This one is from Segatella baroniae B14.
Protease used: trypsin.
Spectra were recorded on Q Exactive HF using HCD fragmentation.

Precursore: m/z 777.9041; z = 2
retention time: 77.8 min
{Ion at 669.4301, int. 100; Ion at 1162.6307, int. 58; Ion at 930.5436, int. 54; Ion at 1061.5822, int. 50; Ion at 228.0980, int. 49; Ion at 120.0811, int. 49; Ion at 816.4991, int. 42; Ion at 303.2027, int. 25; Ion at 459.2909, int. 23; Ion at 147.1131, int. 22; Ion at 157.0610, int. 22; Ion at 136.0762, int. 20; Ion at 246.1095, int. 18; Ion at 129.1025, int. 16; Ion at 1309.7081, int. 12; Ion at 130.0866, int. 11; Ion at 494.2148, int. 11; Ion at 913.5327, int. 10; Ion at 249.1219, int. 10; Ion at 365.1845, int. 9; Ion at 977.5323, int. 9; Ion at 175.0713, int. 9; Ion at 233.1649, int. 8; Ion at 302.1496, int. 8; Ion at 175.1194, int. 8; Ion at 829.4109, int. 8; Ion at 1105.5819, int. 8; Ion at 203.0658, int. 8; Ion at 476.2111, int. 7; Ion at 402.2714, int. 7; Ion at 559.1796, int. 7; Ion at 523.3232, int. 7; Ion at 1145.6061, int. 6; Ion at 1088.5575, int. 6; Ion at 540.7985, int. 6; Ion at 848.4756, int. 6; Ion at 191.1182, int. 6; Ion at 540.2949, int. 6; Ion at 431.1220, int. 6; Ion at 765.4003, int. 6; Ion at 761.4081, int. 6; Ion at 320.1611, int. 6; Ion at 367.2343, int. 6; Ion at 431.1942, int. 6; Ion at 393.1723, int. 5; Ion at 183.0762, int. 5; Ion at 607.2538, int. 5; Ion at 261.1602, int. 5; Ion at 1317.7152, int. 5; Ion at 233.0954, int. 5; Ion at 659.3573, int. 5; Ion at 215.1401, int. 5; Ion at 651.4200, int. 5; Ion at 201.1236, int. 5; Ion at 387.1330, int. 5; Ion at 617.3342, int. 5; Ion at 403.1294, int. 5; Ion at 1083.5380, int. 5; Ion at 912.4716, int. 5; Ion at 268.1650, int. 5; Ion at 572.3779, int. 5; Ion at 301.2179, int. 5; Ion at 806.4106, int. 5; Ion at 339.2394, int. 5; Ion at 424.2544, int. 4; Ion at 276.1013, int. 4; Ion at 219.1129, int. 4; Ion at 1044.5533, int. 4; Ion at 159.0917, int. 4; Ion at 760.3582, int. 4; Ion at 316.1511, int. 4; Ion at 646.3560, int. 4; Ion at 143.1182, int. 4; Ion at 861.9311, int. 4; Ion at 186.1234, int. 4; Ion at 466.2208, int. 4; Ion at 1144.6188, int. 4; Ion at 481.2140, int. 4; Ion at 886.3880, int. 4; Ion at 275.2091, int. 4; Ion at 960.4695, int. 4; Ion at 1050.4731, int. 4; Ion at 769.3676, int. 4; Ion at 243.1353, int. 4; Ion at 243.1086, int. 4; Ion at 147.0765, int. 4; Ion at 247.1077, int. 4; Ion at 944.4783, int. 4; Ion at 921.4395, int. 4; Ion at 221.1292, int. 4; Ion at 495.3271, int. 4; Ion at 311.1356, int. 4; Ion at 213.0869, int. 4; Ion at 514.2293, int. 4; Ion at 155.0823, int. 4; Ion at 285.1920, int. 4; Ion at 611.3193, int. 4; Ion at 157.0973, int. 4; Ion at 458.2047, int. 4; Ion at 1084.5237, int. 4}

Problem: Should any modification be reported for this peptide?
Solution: No modification to report.

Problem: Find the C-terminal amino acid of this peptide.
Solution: K = lysine.

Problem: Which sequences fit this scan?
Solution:
1) SSAFTMNFPLGVGVK | 99%

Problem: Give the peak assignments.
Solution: 120.0811 immonium F; 129.1025 y1-H2O; 130.0866 y1-NH3; 147.0765 a2; 147.1131 y1; 157.0610 b2-H2O; 157.0973 int(GV); 175.0713 b2; 191.1182 int(AF-CO); 219.1129 int(AF); 221.1292 int(FT-CO); 228.0980 b3-H2O; 233.0954 int(TM); 246.1095 b3; 249.1219 int(FT); 268.1650 int(PLG); 285.1920 y3-H2O; 302.1496 int(AFT-H2O); 303.2027 y3; 320.1611 int(AFT); 367.2343 int(PLGV); 402.2714 y4; 424.2544 int(PLGVG); 459.2909 y5; 476.2111 b5-H2O; 523.3232 int(PLGVGV); 572.3779 y6; 607.2538 b6-H2O; 669.4301 y7; 816.4991 y8; 930.5436 y9; 1044.5533 y10-NH3; 1061.5822 y10; 1144.6188 y11-H2O; 1145.6061 y11-NH3; 1162.6307 y11; 1309.7081 y12

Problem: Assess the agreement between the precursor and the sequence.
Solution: The calculated value is m/z 777.9029, and the resulting error is +1.6 ppm.